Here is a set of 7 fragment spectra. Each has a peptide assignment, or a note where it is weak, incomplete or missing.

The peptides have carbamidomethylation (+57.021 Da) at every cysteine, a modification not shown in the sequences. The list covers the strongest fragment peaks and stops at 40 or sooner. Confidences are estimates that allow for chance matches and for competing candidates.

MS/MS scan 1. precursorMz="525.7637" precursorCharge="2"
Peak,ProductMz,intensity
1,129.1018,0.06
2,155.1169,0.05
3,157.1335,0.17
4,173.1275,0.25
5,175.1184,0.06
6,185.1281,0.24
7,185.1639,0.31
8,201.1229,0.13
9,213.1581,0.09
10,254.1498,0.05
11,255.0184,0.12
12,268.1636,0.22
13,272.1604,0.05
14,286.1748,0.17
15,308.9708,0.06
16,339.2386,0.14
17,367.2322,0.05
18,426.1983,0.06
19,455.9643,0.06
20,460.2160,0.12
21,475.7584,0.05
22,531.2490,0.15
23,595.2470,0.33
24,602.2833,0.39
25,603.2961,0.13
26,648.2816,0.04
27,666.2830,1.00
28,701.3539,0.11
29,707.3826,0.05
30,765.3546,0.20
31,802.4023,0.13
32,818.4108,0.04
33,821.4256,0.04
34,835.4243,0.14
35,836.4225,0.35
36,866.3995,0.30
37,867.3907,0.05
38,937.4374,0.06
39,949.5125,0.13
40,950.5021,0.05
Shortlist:
#1 LATVAASM(ox)DR (prob. 99%)
Labelled peaks: 175.1184 = y1; 595.2470 = y5; 666.2830 = y6; 765.3546 = y7; 866.3995 = y8; 937.4374 = y9; 185.1281 = b2; 286.1748 = b3; 531.2490 = y5-CH4SO; 602.2833 = y6-CH4SO; 701.3539 = y7-CH4SO; 802.4023 = y8-CH4SO; 460.2160 = y9-H2O++; 268.1636 = b3-H2O; 367.2322 = b4-H2O; 157.1335 = a2; 173.1275 = int(TV-CO); 201.1229 = int(TV); 254.1498 = int(ATV-H2O); 272.1604 = int(ATV)

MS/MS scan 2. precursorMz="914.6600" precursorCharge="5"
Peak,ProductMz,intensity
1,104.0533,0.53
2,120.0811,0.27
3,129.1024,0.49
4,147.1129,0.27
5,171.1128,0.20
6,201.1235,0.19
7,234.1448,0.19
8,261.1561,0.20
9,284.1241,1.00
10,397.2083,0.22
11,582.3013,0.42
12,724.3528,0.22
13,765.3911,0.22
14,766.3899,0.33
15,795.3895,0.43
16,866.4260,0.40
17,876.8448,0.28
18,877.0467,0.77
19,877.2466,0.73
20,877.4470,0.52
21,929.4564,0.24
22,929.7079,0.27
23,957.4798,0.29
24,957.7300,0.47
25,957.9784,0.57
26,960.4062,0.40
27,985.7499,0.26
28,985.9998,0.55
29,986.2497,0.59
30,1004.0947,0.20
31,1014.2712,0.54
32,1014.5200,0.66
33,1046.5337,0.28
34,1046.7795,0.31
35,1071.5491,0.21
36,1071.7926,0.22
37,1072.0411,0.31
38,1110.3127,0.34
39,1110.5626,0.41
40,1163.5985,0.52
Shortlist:
#1 MGPTELLIEMEDWKGDKVKAHYGGFTVQNEANKYQISVNK picked at isotope +1 (prob. 55%)
#2 anything else (prob. 45%)
Labelled peaks: 147.1129 = y1; 261.1561 = y2; 766.3899 = y20+++; 876.8448 = y38^5; 129.1024 = y1-H2O; 1071.5491 = y19-H2O++; 1072.0411 = y19-NH3++; 104.0533 = immonium M; 120.0811 = immonium F; 877.0467 = y38^5 13C; 877.2466 = y38^5 13C2; 877.4470 = y38^5 13C3

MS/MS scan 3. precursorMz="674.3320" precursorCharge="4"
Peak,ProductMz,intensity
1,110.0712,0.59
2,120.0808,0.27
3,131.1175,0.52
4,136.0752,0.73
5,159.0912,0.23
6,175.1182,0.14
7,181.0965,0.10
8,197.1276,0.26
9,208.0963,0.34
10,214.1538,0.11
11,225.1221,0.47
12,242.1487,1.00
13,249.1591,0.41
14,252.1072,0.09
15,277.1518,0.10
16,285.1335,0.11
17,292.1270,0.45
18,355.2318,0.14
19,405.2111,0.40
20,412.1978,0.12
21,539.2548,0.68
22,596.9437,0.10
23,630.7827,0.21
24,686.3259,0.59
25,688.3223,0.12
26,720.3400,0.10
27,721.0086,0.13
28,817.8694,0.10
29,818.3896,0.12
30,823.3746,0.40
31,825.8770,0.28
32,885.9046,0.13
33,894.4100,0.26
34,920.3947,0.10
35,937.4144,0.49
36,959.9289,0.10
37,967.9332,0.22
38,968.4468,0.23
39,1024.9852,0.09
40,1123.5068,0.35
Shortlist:
#1 LQLYQLFHYLNHWNHFGSGYR picked at isotope +1 (prob. 90%)
Labelled peaks: 175.1182 = y1; 539.2548 = y5; 686.3259 = y6; 823.3746 = y7; 412.1978 = y7++; 937.4144 = y8; 1123.5068 = y9; 630.7827 = y10++; 825.8770 = y13++; 894.4100 = y14++; 967.9332 = y15++; 242.1487 = b2; 355.2318 = b3; 920.3947 = y8-NH3; 885.9046 = y14-NH3++; 225.1221 = b2-NH3; 214.1538 = a2; 249.1591 = int(LY-CO); 252.1072 = int(NH); 277.1518 = int(LY); 285.1335 = int(FH); 292.1270 = int(YQ); 405.2111 = int(QLY); 110.0712 = immonium H; 120.0808 = immonium F; 136.0752 = immonium Y; 159.0912 = immonium W

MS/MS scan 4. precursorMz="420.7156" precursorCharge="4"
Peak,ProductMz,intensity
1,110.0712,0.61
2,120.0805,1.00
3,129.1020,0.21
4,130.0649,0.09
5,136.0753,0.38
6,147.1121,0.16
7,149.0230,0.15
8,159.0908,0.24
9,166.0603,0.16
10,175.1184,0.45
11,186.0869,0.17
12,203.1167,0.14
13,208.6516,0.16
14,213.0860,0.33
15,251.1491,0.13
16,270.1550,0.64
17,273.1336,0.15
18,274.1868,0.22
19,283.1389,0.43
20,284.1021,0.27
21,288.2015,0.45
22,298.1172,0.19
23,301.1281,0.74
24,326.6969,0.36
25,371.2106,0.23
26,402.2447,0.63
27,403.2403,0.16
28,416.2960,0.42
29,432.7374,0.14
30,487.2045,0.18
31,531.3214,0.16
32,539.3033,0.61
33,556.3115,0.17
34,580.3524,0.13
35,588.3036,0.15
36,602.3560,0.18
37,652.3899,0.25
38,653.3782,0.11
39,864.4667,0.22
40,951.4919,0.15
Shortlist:
#1 LYHWQSPDIHQVR picked at isotope +1 (prob. 90%)
Labelled peaks: 175.1184 = y1; 274.1868 = y2; 402.2447 = y3; 539.3033 = y4; 270.1550 = y4++; 652.3899 = y5; 326.6969 = y5++; 864.4667 = y7; 432.7374 = y7++; 951.4919 = y8; 213.0860 = int(PD); 251.1491 = int(IH); 273.1336 = int(YH-CO); 301.1281 = int(YH); 487.2045 = int(YHW); 110.0712 = immonium H; 136.0753 = immonium Y; 159.0908 = immonium W

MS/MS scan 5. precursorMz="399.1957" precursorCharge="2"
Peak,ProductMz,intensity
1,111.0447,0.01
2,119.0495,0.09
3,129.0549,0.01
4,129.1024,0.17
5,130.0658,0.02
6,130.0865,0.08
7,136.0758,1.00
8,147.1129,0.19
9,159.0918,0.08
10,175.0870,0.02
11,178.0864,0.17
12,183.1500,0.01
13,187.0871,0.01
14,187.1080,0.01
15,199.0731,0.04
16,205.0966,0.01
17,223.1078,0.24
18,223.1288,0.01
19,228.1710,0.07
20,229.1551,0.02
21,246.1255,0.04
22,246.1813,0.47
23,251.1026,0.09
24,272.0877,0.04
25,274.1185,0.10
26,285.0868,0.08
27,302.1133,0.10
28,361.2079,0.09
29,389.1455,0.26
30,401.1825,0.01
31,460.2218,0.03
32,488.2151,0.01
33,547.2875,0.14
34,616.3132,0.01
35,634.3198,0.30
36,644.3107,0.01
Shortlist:
#1 YSWDVK (prob. 99%)
Labelled peaks: 147.1129 = y1; 246.1813 = y2; 361.2079 = y3; 547.2875 = y4; 634.3198 = y5; 251.1026 = b2; 129.1024 = y1-H2O; 130.0865 = y1-NH3; 228.1710 = y2-H2O; 229.1551 = y2-NH3; 616.3132 = y5-H2O; 223.1078 = a2; 246.1255 = int(SW-CO); 274.1185 = int(SW); 302.1133 = int(WD); 389.1455 = int(SWD); 401.1825 = int(WDV); 488.2151 = int(SWDV); 136.0758 = immonium Y; 159.0918 = immonium W

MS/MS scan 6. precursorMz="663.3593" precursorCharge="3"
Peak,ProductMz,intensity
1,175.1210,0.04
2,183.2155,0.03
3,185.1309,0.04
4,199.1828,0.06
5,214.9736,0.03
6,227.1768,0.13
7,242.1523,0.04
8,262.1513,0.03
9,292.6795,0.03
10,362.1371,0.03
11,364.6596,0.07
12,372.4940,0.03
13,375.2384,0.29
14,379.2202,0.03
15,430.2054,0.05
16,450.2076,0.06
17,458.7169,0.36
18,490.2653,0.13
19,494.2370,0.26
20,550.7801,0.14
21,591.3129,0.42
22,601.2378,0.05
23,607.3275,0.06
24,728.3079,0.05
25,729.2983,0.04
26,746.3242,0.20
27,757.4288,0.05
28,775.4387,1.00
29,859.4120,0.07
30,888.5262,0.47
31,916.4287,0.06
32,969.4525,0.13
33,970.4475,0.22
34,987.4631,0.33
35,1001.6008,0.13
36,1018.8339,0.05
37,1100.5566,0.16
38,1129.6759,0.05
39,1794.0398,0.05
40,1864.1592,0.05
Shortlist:
#1 QQMETQIGALILATDISR (prob. 99%)
Labelled peaks: 175.1210 = y1; 262.1513 = y2; 375.2384 = y3; 490.2653 = y4; 591.3129 = y5; 775.4387 = y7; 888.5262 = y8; 1001.6008 = y9; 1129.6759 = y11; 746.3242 = b6; 859.4120 = b7; 916.4287 = b8; 987.4631 = b9; 1100.5566 = b10; 757.4288 = y7-H2O; 379.2202 = y7-H2O++; 601.2378 = b5-NH3; 728.3079 = b6-H2O; 729.2983 = b6-NH3; 969.4525 = b9-H2O; 970.4475 = b9-NH3; 185.1309 = int(AL); 199.1828 = int(LI-CO); 227.1768 = int(LI); 242.1523 = int(QI)

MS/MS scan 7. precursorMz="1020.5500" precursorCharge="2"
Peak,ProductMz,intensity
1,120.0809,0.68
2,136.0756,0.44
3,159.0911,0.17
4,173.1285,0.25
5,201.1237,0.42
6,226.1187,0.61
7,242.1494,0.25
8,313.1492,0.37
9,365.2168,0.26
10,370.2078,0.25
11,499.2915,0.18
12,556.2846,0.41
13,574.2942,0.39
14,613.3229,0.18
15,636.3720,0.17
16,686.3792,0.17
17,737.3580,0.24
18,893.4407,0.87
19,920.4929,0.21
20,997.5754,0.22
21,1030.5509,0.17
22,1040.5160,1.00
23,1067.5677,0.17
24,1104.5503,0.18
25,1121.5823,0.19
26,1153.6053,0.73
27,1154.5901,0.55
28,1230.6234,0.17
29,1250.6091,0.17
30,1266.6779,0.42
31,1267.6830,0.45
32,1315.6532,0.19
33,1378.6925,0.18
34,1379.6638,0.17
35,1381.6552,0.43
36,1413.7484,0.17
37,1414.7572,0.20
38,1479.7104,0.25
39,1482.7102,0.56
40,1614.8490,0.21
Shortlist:
#1 VTPQSLFILFGVYGDVQR picked at isotope +1 (prob. 75%)
#2 VTPQ(deam)SLFILFGVYGDVQR (prob. 15%)
Deamidation and a 13C precursor both add about 1 Da.
Labelled peaks for the first candidate: 574.2942 = y5; 737.3580 = y6; 893.4407 = y8; 1040.5160 = y9; 1153.6053 = y10; 1266.6779 = y11; 1413.7484 = y12; 201.1237 = b2; 556.2846 = y5-H2O; 173.1285 = a2; 226.1187 = int(PQ); 313.1492 = int(PQS); 120.0809 = immonium F; 136.0756 = immonium Y; 1267.6830 = y11 13C; 1414.7572 = y12 13C

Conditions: The sample was taken from Homo sapiens. Proteolysis was carried out with trypsin. Peptide fragmentation: HCD.